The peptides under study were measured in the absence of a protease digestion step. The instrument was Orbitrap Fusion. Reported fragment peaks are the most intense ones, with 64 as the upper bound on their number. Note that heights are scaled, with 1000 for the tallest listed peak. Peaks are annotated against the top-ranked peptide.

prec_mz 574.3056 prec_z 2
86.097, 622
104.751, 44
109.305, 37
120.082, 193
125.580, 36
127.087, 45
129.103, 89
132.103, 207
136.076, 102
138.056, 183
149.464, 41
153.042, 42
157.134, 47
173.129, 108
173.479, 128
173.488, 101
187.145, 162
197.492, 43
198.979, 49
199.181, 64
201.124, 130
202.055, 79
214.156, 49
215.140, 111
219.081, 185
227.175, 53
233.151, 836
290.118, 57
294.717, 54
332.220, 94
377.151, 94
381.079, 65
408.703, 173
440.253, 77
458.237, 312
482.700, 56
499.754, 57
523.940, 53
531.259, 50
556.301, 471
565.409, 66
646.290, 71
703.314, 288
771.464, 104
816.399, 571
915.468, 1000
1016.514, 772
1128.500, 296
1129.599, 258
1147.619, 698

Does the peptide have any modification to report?
Yes, oxidation on M2.

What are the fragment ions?
* 915.47 = b10
* 233.15 = y2
* 1016.51 = b11
* 86.10 = imm L/I
* 816.40 = b9
* 703.31 = b8
* 132.10 = y1
* 219.08 = b2
* 201.12 = VT internal
* 215.14 = y2-H2O
* 173.13 = VT-CO internal
* 771.46 = y8
* 377.15 = b4
* 332.22 = y3
* 440.25 = PTAGL internal
* 646.29 = b7
* 290.12 = b3

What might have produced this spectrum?
AM[+15.9949]ASPTAGLVTI
Confidence: confident, 99%
Runners-up: none close

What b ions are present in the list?
b2, b3, b4, b7, b8, b9, b10 and b11.

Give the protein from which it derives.
Protein FAM171A2 (FAM171A2, A8MVW0), residues 292 to 303.

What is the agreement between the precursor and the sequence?
The m/z should be 574.3050 in theory, so the error is +1.0 ppm.